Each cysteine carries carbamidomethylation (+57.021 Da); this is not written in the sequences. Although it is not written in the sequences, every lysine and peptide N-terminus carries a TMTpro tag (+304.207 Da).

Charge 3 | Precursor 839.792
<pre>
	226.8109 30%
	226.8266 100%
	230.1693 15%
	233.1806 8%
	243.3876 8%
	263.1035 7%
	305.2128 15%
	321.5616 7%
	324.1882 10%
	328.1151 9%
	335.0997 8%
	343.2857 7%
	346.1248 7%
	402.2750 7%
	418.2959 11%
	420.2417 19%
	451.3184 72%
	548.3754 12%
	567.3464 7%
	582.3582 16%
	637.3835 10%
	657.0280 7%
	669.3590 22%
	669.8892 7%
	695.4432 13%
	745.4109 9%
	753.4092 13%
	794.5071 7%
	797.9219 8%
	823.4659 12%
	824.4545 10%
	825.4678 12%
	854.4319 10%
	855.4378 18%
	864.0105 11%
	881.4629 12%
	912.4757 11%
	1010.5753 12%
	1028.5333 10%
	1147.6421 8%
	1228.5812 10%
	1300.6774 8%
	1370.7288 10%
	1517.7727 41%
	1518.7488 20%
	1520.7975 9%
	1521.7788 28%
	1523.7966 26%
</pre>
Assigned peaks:
  451.3184 y1+
  582.3582 y2+
  695.4432 y3+
  794.5071 y4+
  1010.5753 y6+
  1147.6421 y7+
  745.4109 y11++
  824.4545 b5+
  881.4629 b6+
  1028.5333 b7+
  1370.7288 b11+
  797.9219 b13++
  305.2128 cleaved tag
Candidate: EYGGLGFSALAHSEVIMK [confident]
Modified residues: only the fixed ones
Calculated monoisotopic mass: 2516.3594 Da
Intensity explained: 27%
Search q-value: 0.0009
Source protein: Acyl-coenzyme A dehydrogenase (Bd2174, Q6ML47)
Taxon: Bdellovibrio bacteriovorus

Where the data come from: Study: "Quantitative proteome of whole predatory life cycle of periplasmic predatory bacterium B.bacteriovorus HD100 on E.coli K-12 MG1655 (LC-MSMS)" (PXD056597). Material from Bdellovibrio bacteriovorus HD100 was analysed. Experimental condition: strain: HD100 and K-12 MG1655; material: cell pellet; genotype: wild type; medium: Ca/HEPES buffer. The peptides come from proteins digested with trypsin. Spectra were acquired on Orbitrap Fusion Lumos.